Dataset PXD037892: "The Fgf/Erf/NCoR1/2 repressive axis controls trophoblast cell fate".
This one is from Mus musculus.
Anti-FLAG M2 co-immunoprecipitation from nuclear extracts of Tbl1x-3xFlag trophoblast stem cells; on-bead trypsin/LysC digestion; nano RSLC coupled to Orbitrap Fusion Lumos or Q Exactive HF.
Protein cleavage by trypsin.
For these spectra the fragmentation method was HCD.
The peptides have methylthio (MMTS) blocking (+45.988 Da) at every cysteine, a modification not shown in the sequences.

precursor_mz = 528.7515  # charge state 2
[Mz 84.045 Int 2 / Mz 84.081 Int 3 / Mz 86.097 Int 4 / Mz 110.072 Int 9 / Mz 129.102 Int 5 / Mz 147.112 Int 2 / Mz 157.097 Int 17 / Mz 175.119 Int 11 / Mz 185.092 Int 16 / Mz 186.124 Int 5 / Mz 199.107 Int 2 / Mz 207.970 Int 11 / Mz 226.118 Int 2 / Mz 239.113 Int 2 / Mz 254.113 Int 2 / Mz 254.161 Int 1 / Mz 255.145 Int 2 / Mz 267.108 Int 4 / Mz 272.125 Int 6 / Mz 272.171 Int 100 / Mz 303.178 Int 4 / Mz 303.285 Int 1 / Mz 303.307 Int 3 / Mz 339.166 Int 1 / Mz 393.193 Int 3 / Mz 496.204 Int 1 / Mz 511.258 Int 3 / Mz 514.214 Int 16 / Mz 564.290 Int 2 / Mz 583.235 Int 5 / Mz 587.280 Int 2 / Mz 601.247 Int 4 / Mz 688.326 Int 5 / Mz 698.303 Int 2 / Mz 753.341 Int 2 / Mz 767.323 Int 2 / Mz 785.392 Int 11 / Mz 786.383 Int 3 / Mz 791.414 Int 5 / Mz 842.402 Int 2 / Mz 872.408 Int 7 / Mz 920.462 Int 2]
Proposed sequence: SPSPTAEDPR - 0.99
Modified residues: none | Calculated monoisotopic mass: 1055.4884 Da | Share of listed intensity explained: 66% | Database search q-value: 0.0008 | Protein: Metastasis-associated protein MTA3 (Mta3, Q924K8) | Position in protein: 425-434 | Protein's organism: Mus musculus | Residues the ladder does not order: S1-P2, A6-D8
Matched peaks:
ion	m/z
y1	175.119
y2	272.171
y5	587.280
y6	688.326
y7(2+)	393.193
y8	872.408
b2	185.092
b3	272.125
y2-18	254.161
y2-17	255.145
b3-18	254.113
b8-18	767.323
a2	157.097
int PT	199.107
int PTAED	514.214
imm. E-18	84.045